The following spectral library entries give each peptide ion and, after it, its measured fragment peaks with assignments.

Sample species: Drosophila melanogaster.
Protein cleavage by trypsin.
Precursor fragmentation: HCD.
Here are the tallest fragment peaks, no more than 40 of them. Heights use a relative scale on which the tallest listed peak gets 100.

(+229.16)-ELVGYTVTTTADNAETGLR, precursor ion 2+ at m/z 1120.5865
136.076(12%) "Imm-Y"
158.093(9%) "y1-NH3"
175.119(45%) "y1"
230.170(50%) "whole tag"
331.218(33%) "a1"
359.214(100%) "b1"
444.303(30%) "a2"
446.273(24%) "y4"
472.298(84%) "b2"
473.331(14%)
543.373(15%) "a3"
571.367(42%) "b3"
628.389(38%) "b4"
646.354(8%) "y6"
743.370(9%) "y7-NH3"
760.397(65%) "y7"
763.459(16%) "a5"
791.453(24%) "b5"
874.491(10%) "b6-H2O"
892.501(21%) "b6"
946.460(9%) "y9"
991.571(9%) "b7"
1057.431(13%)
1099.076(12%)
1112.084(12%) "precursor-NH3(2+)"
1148.553(9%) "y11"
1249.605(14%) "y12"
1250.605(20%) "y12 13C"
1349.673(13%)
1449.724(11%) "y14"
1450.723(20%)
1613.788(9%)
1626.785(11%)
1669.806(16%) "y16"
1670.809(44%)
1769.877(26%)
1882.963(17%)
2083.047(18%)
2086.051(12%)
2087.052(20%)
Assignment confidence: 99%

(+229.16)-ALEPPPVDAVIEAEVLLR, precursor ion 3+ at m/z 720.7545
110.072(5%)
120.081(17%)
136.076(14%)
159.077(6%)
159.092(5%)
175.119(20%) "y1"
185.165(5%)
227.858(8%)
229.119(7%) "internal EV"
230.170(12%) "whole tag"
288.204(6%) "y2"
301.208(7%) "b1"
311.692(8%)
320.698(25%)
369.224(15%)
409.209(14%) "internal PPVD"
414.293(15%) "b2"
443.214(5%) "internal IEAE"
500.358(12%) "y4"
503.304(6%)
506.262(23%) "internal PPPVD"
515.341(5%) "a3"
524.798(5%)
543.335(100%) "b3"
595.405(16%)
616.388(6%)
640.388(45%) "b4"
700.437(19%) "y6"
731.416(42%)
829.480(23%) "y7"
875.498(6%)
932.517(22%)
942.565(28%) "y8"
1031.586(5%)
1041.634(7%) "y9"
1048.592(6%) "b8"
1058.596(6%)
1112.670(6%) "y10"
1119.628(5%) "b9"
1227.701(13%) "y11"
Assignment confidence: 99%

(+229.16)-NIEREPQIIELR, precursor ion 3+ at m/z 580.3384
110.072(20%)
112.087(27%) "Imm-R-NH3"
115.087(34%)
116.071(12%)
120.081(16%)
157.134(13%)
158.093(26%) "y1-NH3"
175.119(99%) "y1"
226.119(29%) "internal PQ"
230.170(35%) "whole tag"
271.177(17%) "y2-NH3"
288.204(100%) "y2"
344.214(26%) "b1"
371.725(24%) "b4(2+)"
422.249(30%)
429.304(12%) "a2"
457.299(33%) "b2"
516.294(27%)
530.330(26%) "y4"
534.805(26%)
548.803(84%) "b7(2+)"
586.342(30%) "b3"
591.347(49%)
603.367(15%)
605.344(41%) "b8(2+)"
643.415(22%) "y5"
647.890(15%)
661.888(27%) "b9(2+)"
712.410(12%)
725.417(19%) "b4-NH3"
726.409(22%) "b10(2+)"
754.447(21%) "y6-NH3"
790.943(16%)
791.443(23%)
792.950(18%)
812.444(13%)
854.459(31%) "b5-NH3"
868.527(68%) "y7"
997.570(12%) "y8"
1265.690(13%) "y10-NH3"
Assignment confidence: 99%

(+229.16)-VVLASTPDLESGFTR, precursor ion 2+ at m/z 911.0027
106.121(16%)
106.124(12%)
120.081(16%) "Imm-F"
120.742(10%)
133.275(11%)
138.603(11%)
138.606(11%)
142.123(11%)
158.092(13%) "y1-NH3"
160.755(12%)
175.119(35%) "y1"
188.160(18%)
197.926(11%)
211.827(11%)
212.480(21%)
212.489(15%)
212.493(29%)
212.498(58%)
212.503(18%)
213.087(39%)
230.170(100%) "whole tag"
249.948(10%)
271.675(11%)
287.016(11%)
301.244(59%) "a1"
317.677(11%)
329.238(64%) "b1"
335.401(11%)
400.313(12%) "a2"
428.307(27%) "b2"
524.704(11%)
541.390(25%) "b3"
567.291(12%) "y5"
612.430(11%) "b4"
756.981(12%)
809.415(25%) "y7"
1100.469(10%)
1238.774(11%)
1597.430(12%)
1617.748(11%)
Assignment confidence: 99%